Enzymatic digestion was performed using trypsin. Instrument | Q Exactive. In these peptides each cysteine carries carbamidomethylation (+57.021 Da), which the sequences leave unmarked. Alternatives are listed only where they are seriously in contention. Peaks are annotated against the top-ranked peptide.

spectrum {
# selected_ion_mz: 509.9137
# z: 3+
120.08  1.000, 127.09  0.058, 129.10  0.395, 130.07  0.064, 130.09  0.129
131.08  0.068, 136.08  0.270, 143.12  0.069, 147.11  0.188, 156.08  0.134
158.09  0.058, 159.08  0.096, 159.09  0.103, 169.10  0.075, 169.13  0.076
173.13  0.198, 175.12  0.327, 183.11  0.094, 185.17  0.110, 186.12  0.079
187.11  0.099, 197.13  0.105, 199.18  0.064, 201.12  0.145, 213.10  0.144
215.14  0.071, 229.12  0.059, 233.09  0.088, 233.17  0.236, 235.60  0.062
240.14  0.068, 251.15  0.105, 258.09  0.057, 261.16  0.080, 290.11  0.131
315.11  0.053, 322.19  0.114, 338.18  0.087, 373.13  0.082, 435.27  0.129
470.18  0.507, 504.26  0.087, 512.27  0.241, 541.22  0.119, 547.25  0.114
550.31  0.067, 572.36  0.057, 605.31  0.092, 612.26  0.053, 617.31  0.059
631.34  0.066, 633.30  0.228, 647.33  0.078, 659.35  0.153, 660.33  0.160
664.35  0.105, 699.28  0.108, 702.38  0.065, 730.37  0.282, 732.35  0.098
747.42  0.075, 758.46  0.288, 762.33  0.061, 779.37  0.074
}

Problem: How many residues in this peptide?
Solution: Number of residues: 14.

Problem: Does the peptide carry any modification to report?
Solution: None to report.

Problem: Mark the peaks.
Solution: y1 at 156.08 | y2 at 213.10 | y3 at 373.13 | y4 at 470.18 | y4++ at 235.60 | y5 at 541.22 | y6 at 612.26 | y7 at 699.28 | b2 at 251.15 | b4 at 512.27 | b6 at 730.37 | a6 at 702.38 | int. AAP at 240.14 | int. PCG at 315.11 | immonium F at 120.08

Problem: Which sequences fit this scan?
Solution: HLNFFAVSAAPCGH
How sure: 0.99

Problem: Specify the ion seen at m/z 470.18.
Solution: Peak m/z 470.18 -> y4: the last 4 residues (PCGH), charge 1+.

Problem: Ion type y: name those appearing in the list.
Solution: y1, y2, y3, y4, y5, y6 and y7.

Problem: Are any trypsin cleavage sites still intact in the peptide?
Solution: Zero.